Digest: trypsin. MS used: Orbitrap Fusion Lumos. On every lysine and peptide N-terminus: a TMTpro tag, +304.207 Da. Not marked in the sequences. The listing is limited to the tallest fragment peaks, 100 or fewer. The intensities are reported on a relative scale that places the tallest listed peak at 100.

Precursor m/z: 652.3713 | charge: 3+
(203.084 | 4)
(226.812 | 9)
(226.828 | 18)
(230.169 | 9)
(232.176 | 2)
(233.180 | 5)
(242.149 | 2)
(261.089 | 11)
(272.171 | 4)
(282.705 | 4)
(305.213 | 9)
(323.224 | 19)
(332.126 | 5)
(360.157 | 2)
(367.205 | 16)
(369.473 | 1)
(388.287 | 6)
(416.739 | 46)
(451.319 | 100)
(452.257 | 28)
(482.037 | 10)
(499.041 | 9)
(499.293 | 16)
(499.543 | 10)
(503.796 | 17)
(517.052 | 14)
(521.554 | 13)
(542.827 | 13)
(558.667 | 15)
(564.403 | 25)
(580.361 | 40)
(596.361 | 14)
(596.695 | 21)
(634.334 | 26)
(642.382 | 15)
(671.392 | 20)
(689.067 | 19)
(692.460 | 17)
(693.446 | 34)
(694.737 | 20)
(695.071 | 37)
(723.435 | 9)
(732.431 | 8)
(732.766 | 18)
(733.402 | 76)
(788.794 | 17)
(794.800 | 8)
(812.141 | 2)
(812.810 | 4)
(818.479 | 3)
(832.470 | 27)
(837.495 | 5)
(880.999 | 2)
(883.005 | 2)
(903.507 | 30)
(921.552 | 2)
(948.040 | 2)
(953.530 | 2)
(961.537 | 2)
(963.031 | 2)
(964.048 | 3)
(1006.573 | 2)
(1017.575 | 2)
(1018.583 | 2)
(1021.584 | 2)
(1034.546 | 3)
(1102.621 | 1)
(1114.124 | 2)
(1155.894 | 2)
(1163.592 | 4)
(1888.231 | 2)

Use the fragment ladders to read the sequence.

The precursor m/z of 652.3713 at charge 3+ translates to a neutral mass of 1954.092 Da.

Take water plus a proton (19.018) as the start and read the y series from the C-terminus:
y1 451.319: +432.301 = K(+304.21)
y2 580.361: +129.042 = E
y3 693.446: +113.085 = L/I
y5 921.552: +228.106 = perhaps D + L/I, or E + V, or M + P (order unknown)
Step from the final y ion to the whole peptide (MH+): 1033.55 = residues left unassigned

Reading from the N-terminal end, the b series starts at a proton (1.007):
b ion 634.334: +633.327 = residues left unassigned
b ion 733.402: +99.068 = V
b ion 832.470: +99.068 = V
b ion 903.507: +71.037 = A
b ion 1034.546: +131.039 = M
b ion 1163.592: +129.046 = E

Joining the ladders at b 1163.592 and y 693.446: 99.07 = V

That gives [gap 633.327]VVAMEVLEK; these steps do not settle the rest. Read L as L or I.

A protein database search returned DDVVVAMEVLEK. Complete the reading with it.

633.327 Da is [+304.2071]-DDV, whose residues add up to 633.329.
Total: 1954.094 Da calculated, 1954.092 Da from the precursor.

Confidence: 99%
Assignments:
cleaved tag: 305.21
AME internal: 332.13
MEV internal: 360.16
y1: 451.32
y2: 580.36
b3: 634.33
y3: 693.45
b4: 733.40
b5: 832.47
b6: 903.51
y5: 921.55
b7: 1034.55
b8: 1163.59